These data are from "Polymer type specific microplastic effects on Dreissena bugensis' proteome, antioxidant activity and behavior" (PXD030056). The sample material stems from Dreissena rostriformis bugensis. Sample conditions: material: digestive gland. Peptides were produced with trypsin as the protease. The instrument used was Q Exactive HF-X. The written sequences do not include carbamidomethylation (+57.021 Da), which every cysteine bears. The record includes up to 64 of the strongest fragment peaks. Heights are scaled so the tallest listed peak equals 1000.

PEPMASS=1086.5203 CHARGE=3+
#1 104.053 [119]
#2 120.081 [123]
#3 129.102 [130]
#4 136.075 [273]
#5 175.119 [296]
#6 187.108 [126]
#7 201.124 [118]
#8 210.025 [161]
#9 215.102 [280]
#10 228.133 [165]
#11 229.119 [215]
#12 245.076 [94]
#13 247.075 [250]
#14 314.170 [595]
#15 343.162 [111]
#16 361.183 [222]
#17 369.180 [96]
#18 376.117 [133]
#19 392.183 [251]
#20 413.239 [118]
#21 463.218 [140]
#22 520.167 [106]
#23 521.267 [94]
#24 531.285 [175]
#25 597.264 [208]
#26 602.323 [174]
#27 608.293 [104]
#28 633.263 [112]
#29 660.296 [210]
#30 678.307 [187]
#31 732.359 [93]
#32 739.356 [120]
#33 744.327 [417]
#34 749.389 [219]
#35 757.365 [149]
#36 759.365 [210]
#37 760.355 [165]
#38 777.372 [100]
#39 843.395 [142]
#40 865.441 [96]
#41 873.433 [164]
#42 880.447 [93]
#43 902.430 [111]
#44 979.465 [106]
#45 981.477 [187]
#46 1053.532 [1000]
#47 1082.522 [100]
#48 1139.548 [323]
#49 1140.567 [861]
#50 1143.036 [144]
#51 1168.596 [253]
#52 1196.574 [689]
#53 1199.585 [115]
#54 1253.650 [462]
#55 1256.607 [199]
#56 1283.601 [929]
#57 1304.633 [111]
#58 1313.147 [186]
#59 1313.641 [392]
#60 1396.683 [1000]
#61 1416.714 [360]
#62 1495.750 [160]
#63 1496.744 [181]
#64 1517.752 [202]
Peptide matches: {"MDESGILNLDLVETVFEKEDDEKSTWSK": "highly likely, 90%"}
Calculated mass: 3256.5333 Da
Bonds covered: 12 of 27
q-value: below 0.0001
Protein: Hypoxia up-regulated protein 1 (DPMN_127647, A0A9D4GY04)
Measured neutral mass: 3256.539 Da
Order taken from the database: M1-D2, S4-G5, D10-V12, E13-D20, E22-K23, T25-K28
Marked peaks: immonium M at 104.053; immonium F at 120.081; y1-H2O at 129.102; b2 at 247.075; internal NLD at 343.162; b3 at 376.117; b5 at 520.167; y4 at 521.267; y5 at 608.293; b6 at 633.263; y7 at 865.441; y16^2 at 979.465; b20^2 at 1139.548; y19^2 at 1143.036; y20^2 at 1199.585; y21^2 at 1256.607; b12-NH3 at 1283.601; y22-NH3^2 at 1304.633; y22^2 at 1313.147; y22^2 isotope at 1313.641
Probable second peptide in the scan: DVVVDQTYLSPLVFSGYDR, 2+, precursor 1087.04. Ions: y1 at 175.119; b2 at 215.102; b3 at 314.170; b4 at 413.239; y5 at 597.264; y6 at 744.327; y7 at 843.395; y9 at 1053.532; y10 at 1140.567; y11 at 1253.650; y12 at 1416.714; y13 at 1517.752